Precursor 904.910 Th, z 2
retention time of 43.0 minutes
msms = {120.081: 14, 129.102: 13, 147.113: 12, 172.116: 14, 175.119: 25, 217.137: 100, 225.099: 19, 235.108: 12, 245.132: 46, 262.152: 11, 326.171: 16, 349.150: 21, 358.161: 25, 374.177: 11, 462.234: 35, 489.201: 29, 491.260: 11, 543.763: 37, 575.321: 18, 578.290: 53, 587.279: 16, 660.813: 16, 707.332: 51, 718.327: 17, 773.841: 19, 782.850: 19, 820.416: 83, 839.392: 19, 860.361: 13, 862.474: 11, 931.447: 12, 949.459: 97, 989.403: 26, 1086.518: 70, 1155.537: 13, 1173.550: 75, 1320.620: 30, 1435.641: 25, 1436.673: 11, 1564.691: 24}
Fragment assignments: 175.12 (y1) | 262.15 (y2) | 491.26 (y4) | 578.29 (y5) | 707.33 (y6) | 820.42 (y7) | 949.46 (y8) | 1086.52 (y9) | 543.76 (y9^2) | 1173.55 (y10) | 587.28 (y10^2) | 1320.62 (y11) | 660.81 (y11^2) | 1435.64 (y12) | 718.33 (y12^2) | 1564.69 (y13) | 782.85 (y13^2) | 839.39 (y14^2) | 245.13 (b2) | 374.18 (b3) | 489.20 (b4) | 860.36 (b7) | 989.40 (b8) | 931.45 (y8-H2O) | 1155.54 (y10-H2O) | 773.84 (y13-H2O^2) | 217.14 (a2) | 225.10 (int SH) | 235.11 (int FS) | 358.16 (int LED) | 120.08 (F immonium)
Assignment: MLEDFSHELESTQSR
Confidence: high
PTMs: none; Chemical formula: C75H117N21O29S; Intensity explained: 87%; Backbone bonds with an ion: 13 of 14; Taxon: Homo sapiens

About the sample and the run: The sample was taken from Homo sapiens. Experimental condition: clinical group: histologically normal; time: adult; material: monocytes; extract: basic reversed-phase peptide fractionation; method: basic reversed-phase fractionation, LTQ Orbitrap Elite; fraction: 02. How were the ions fragmented? By HCD.